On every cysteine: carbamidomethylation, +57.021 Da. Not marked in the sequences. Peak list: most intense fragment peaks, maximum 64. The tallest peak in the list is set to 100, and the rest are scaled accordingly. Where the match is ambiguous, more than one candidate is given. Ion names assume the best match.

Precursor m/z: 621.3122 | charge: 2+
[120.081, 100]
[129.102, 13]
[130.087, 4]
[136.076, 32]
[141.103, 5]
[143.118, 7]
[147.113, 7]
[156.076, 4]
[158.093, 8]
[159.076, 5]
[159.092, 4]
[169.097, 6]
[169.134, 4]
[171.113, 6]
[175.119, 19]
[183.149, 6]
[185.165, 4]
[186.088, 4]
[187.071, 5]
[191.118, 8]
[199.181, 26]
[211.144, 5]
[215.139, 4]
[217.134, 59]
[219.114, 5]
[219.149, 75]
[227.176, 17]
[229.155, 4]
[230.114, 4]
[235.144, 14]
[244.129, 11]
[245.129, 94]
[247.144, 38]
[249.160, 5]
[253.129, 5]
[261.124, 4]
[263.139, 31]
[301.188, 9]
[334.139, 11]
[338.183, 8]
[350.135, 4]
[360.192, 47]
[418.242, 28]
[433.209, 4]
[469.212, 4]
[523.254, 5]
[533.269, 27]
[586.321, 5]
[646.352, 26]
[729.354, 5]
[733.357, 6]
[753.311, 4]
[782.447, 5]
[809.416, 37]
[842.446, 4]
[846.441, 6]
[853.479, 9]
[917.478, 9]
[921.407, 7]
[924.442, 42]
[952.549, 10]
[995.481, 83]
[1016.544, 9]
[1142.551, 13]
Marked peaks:
| m/z | ion |
|---|---|
| 175.12 | y1 |
| 418.24 | y4 |
| 533.27 | y5 |
| 646.35 | y6 |
| 809.42 | y7 |
| 924.44 | y8 |
| 995.48 | y9 |
| 1142.55 | y10 |
| 247.14 | b2 |
| 433.21 | b4 |
| 158.09 | y1-NH3 |
| 219.15 | a2 |
| 159.08 | int. AD-CO |
| 187.07 | int. AD |
| 191.12 | int. FA-CO |
| 219.11 | int. FA |
| 244.13 | int. AAT |
| 334.14 | int. FAD |
| 350.14 | int. ADY |
| 120.08 | imm. F |
| 136.08 | imm. Y |
Assignment: VFADYIDAATR (99%)
Modifications: none; Molecular formula: C56H84N14O18; Calculated monoisotopic mass: 1240.6088 Da; Precursor error: +0.8 ppm; Explained intensity: 54%; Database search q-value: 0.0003; Residues whose order the peaks leave open: A8-T10
Probably co-isolated: LIVALMSVDGPK, 2+, precursor 621.86. Ions: y1 147.11, b2 227.18, y3 301.19, y7 733.36, y8 846.44, y9 917.48, y10 1016.54

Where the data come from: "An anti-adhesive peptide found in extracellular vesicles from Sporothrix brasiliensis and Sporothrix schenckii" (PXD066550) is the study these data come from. This sample is of Sporothrix sp. origin. Digestion of the proteins employed trypsin. The fragmentation method was HCD, and the measurements were made on Orbitrap Exploris 480.